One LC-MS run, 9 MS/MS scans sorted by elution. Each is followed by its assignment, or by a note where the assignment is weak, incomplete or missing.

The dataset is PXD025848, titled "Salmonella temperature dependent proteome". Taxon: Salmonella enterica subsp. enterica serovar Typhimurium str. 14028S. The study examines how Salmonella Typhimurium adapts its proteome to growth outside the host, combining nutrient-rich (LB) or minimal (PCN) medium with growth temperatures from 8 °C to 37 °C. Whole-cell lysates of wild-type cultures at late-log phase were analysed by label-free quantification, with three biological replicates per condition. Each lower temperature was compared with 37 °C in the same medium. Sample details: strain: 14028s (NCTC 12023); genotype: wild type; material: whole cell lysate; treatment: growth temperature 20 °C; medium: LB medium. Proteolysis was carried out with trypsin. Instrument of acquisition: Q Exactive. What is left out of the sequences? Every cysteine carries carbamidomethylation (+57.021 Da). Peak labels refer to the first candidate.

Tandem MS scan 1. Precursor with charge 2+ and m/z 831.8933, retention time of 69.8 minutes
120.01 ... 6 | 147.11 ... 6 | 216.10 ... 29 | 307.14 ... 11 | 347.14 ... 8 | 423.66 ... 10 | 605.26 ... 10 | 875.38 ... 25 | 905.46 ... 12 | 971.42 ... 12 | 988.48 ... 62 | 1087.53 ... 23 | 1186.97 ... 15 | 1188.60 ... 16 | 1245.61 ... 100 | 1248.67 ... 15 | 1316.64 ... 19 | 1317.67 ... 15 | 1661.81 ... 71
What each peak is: {"y1": 147.11, "y8": 875.38, "y9": 988.48, "y10": 1087.53, "y11": 1188.60, "y12": 1245.61, "y13": 1316.64, "b3": 216.10, "b4": 347.14}
Candidates, best first: {"SGAMAGTVLNDANN[Deamidated]QAK": 0.35, "SGAMAGTVLN[Deamidated]DANNQAK": 0.30, "SGAMAGTVLNDAN[Deamidated]NQAK": 0.25, "SGAMAGTVLNDANNQ[Deamidated]AK": 0.05}
The fragments leave the site open.

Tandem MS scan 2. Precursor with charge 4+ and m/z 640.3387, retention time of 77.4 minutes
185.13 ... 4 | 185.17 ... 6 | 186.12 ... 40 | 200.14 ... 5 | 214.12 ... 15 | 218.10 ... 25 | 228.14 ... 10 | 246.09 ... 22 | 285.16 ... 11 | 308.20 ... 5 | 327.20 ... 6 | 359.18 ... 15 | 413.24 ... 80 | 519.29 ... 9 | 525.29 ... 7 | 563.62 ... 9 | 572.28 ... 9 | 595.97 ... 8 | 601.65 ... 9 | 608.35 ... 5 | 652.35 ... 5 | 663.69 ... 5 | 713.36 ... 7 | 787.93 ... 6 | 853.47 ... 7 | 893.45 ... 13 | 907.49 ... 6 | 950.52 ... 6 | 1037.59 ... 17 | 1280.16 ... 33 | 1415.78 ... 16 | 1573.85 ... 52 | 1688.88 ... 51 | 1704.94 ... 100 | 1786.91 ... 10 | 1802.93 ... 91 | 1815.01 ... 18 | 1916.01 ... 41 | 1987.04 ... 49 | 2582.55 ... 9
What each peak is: {"y7": 713.36, "y10": 1037.59, "y10(2+)": 519.29, "y13": 1415.78, "y15": 1573.85, "y15(3+)": 525.29, "y16": 1688.88, "y16(3+)": 563.62, "y17": 1802.93, "y17(3+)": 601.65, "y18": 1916.01, "y19": 1987.04, "b2": 246.09, "b3": 359.18, "b5": 572.28, "y17-17(2+)": 893.45, "a2": 218.10, "internal AL": 185.13, "internal KG": 186.12, "internal IN-28": 200.14, "internal NV": 214.12, "internal IN": 228.14, "internal NVA": 285.16, "internal INV": 327.20}
Candidates, best first: {"NMINVALNN[Deamidated]GTLQHPVKGVHTGSR": 0.55, "NMINVALNNGTLQ[Deamidated]HPVKGVHTGSR": 0.20, "NMINVALN[Deamidated]NGTLQHPVKGVHTGSR": 0.10, "other": 0.15}
The fragments leave the site open.

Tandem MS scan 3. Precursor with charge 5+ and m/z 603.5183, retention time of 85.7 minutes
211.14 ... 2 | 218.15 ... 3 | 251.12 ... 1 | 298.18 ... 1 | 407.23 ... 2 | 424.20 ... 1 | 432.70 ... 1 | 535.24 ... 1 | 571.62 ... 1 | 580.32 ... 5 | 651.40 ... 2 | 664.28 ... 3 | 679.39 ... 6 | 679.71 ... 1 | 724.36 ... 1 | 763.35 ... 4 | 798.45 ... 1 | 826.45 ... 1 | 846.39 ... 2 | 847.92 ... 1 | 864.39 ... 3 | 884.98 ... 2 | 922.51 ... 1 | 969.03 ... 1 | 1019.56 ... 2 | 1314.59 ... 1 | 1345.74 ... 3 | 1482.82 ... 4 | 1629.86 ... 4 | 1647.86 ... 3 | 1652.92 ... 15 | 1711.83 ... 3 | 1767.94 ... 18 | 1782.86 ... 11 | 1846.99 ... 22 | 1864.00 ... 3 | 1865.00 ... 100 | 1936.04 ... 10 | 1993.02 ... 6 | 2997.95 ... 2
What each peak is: {"y2": 218.15, "y12": 1345.74, "y13": 1482.82, "y14(2+)": 798.45, "y15": 1652.92, "y16": 1767.94, "y17": 1865.00, "y18": 1936.04, "y19(3+)": 679.71, "b4": 535.24, "b5": 664.28, "b6": 763.35, "b7": 864.39, "y17-18": 1846.99, "b7-18": 846.39, "a2": 251.12}
Candidates, best first: {"MFQQEVTITAPN[Deamidated]GLHTRPAAQFVKEAK": 0.98}
Matched intensity: 75% | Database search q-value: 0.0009

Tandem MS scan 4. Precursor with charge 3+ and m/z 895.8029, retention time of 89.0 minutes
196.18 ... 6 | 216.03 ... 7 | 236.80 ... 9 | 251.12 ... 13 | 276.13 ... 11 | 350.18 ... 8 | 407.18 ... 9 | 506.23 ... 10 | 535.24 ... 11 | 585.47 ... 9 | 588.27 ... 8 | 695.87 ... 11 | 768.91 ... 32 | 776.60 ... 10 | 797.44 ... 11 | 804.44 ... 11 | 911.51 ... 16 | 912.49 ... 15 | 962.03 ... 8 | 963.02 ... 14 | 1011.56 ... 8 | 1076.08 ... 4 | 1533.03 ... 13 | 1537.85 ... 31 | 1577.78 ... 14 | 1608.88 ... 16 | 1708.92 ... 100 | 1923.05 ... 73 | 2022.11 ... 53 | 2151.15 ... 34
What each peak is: {"y14(2+)": 768.91, "y15(2+)": 804.44, "y16": 1708.92, "y17(2+)": 911.51, "y18": 1923.05, "y18(2+)": 962.03, "y19": 2022.11, "y19(2+)": 1011.56, "y20": 2151.15, "y20(2+)": 1076.08, "b3": 407.18, "b4": 535.24, "a2": 251.12, "internal FQ": 276.13}
Candidates, best first: {"MFQQEVTITAPN[Deamidated]GLHTRPAAQFVK": 0.65, "other": 0.35}

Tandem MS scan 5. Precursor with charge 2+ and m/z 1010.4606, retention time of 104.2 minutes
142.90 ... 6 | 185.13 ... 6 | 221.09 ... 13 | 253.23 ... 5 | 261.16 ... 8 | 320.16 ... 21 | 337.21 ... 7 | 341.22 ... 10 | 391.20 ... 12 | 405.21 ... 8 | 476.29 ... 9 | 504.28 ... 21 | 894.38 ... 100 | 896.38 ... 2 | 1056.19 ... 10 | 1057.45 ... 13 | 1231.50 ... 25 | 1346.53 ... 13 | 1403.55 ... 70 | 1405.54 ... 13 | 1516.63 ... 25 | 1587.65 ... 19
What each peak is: {"y3": 261.16, "y8": 894.38, "y9": 1057.45, "y11": 1231.50, "y12": 1346.53, "y13": 1403.55, "y14": 1516.63, "b2": 221.09, "b3": 320.16, "b5": 504.28, "a5": 476.29, "internal IA": 185.13}
Candidates, best first: {"YGVIALGDSSYPNFCN[Deamidated]GGK": 0.90, "YGVIALGDSSYPN[Deamidated]FCNGGK": 0.10}
The fragments leave the site open.
Matched intensity: 78%

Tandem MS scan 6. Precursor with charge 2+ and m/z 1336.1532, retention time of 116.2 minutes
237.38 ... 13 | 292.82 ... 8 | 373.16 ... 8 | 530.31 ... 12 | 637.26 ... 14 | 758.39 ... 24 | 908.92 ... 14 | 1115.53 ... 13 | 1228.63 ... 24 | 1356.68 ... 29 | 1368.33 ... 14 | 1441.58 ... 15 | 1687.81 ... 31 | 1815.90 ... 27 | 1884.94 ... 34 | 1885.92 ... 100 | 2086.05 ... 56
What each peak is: {"y4": 530.31, "y6": 758.39, "y9": 1115.53, "y10": 1228.63, "y12": 1356.68, "y15": 1687.81, "y16": 1815.90}
Candidates, best first: {"NANDGISIAQTTEGALN[Deamidated]EINNNLQR": 0.70, "NANDGISIAQTTEGALNEINN[Deamidated]NLQR": 0.10, "other": 0.20}
The fragments leave the site open.

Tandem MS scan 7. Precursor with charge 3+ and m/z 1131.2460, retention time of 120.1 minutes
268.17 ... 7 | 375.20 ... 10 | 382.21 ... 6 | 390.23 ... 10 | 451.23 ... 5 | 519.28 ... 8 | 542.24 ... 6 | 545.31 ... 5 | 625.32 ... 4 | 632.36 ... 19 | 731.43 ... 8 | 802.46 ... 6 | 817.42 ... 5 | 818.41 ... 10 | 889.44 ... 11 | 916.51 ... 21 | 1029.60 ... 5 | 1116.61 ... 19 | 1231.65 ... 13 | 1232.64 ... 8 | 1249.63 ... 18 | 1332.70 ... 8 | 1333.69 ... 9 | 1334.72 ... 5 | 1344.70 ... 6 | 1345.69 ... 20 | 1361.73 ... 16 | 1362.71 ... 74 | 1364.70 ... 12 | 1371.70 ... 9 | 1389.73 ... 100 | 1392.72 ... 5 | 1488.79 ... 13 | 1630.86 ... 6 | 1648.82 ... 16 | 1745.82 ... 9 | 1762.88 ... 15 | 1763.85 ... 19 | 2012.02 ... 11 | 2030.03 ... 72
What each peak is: {"y4": 390.23, "y5": 519.28, "y6": 632.36, "y7": 731.43, "y9": 916.51, "y10": 1029.60, "y11": 1116.61, "y12": 1231.65, "y13": 1332.70, "y14": 1389.73, "y15": 1488.79, "y16": 1648.82, "y17": 1762.88, "y20": 2030.03, "b3": 375.20, "b5": 545.31, "b7": 802.46, "b11": 1249.63, "b11(2+)": 625.32, "b12": 1362.71, "y14-18": 1371.70, "y17-17": 1745.82, "y20-18": 2012.02, "b12-18": 1344.70, "b12-17": 1345.69, "internal PAV": 268.17, "internal PAVN": 382.21, "internal PAVNC": 542.24, "y13 M+1": 1333.69}
Candidates, best first: {"VFQVAKENN[Deamidated]FALPAVNCVGTDSINAVLETAAK": 0.50, "VFQVAKEN[Deamidated]NFALPAVNCVGTDSINAVLETAAK": 0.45}
The fragments leave the site open.

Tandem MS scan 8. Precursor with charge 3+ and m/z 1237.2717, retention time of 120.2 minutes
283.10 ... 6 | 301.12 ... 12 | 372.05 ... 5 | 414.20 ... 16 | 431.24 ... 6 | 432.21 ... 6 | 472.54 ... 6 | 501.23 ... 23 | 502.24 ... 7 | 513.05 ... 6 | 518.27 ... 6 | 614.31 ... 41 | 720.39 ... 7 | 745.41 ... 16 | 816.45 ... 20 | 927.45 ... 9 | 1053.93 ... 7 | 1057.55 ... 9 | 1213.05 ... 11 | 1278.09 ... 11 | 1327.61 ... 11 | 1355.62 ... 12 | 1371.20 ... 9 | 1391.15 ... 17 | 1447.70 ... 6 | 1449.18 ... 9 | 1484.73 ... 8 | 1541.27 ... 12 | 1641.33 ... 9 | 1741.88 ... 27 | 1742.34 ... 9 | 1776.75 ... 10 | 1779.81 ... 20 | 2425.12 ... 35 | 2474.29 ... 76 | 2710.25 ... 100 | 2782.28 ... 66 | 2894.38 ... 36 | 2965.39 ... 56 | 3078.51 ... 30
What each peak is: no ion series assigned
Candidates, best first: unidentified

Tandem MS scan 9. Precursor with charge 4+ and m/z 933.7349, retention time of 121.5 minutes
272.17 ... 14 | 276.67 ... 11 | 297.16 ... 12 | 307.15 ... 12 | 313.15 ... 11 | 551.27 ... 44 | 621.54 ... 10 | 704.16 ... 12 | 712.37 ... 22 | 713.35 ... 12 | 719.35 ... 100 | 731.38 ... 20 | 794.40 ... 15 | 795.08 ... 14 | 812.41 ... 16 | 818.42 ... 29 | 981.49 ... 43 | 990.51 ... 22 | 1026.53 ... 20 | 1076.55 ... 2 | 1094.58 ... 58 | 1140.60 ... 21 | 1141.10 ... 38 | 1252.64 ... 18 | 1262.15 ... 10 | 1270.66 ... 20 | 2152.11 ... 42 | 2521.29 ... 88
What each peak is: {"y2": 307.15, "y4": 551.27, "y6": 719.35, "y7": 818.42, "y8": 981.49, "y9": 1094.58, "y20(2+)": 1026.53, "b19(2+)": 990.51, "b21": 2152.11, "b21(2+)": 1076.55, "b23(2+)": 1140.60, "b24(3+)": 794.40, "b26-18": 2521.29, "b23(2+) M+1": 1141.10}
Candidates, best first: {"GGTTHLGLPVFN[Deamidated]TVREAVEATGATASVIYVPAPFCK": 0.55, "other": 0.45}